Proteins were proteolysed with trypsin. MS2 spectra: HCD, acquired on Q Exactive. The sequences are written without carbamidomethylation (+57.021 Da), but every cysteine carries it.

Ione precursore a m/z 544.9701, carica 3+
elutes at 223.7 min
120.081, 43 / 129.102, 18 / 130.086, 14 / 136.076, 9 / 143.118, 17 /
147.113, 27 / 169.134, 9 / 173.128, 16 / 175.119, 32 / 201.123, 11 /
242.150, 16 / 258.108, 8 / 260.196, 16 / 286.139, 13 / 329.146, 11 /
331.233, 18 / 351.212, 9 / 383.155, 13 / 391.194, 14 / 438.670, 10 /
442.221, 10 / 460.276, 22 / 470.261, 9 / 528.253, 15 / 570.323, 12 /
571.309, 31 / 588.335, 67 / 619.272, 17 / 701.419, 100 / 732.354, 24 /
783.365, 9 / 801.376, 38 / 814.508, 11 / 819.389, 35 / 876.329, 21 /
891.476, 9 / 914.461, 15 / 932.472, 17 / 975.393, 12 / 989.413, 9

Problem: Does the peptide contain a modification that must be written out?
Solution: No, none.

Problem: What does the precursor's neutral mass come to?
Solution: Taking the proton mass 1.00728 off the m/z and then multiplying by 3 gives 1631.888 Da.

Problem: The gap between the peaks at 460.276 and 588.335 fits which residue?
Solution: The gap is 128.059, which matches glutamine (Q), residue mass 128.059.

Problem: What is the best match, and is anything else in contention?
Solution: LPGTTFDSLLQEALK (confidence 0.90)

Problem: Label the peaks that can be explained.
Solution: 120.08 [F immonium], 129.10 [y1-H2O], 130.09 [y1-NH3], 147.11 [y1], 173.13 [int SL-CO], 201.12 [int SL], 242.15 [int LQ], 258.11 [int QE], 260.20 [y2], 329.15 [int QEA], 331.23 [y3], 351.21 [y6(2+)], 460.28 [y4], 470.26 [b5], 570.32 [y5-H2O], 571.31 [y5-NH3], 588.34 [y5], 619.27 [int PGTTFD], 701.42 [y6], 732.35 [b7], 801.38 [b8-H2O], 814.51 [y7], 819.39 [b8], 914.46 [b9-H2O], 932.47 [b9]

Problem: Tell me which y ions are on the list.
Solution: y1, y2, y3, y4, y5, y6 and y7.

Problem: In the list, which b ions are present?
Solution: b5, b7, b8 and b9.